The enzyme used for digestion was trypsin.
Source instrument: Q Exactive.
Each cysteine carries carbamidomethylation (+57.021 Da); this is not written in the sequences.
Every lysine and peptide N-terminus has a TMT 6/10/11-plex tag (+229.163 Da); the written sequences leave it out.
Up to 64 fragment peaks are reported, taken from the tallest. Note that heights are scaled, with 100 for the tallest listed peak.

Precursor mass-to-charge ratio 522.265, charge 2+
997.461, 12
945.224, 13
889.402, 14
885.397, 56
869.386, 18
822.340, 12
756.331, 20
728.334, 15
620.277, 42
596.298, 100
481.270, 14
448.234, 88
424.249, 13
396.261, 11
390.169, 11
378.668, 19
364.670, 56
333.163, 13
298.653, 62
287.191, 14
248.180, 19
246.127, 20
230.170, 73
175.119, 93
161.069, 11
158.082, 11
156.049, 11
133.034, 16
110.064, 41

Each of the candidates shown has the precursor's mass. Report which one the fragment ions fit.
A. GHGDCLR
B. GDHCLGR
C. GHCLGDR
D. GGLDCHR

Best fit: A

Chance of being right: 0.98
Identified fragments: b4 (596.298) | y1 (175.119) | y3 (448.234) | cleaved tag (230.170) | b4^2 (298.653) | y5 (620.277) | b5 (756.331) | b5^2 (378.668) | a5 (728.334) | b3 (481.270) | b1 (287.191) | b2 (424.249) | a2 (396.261)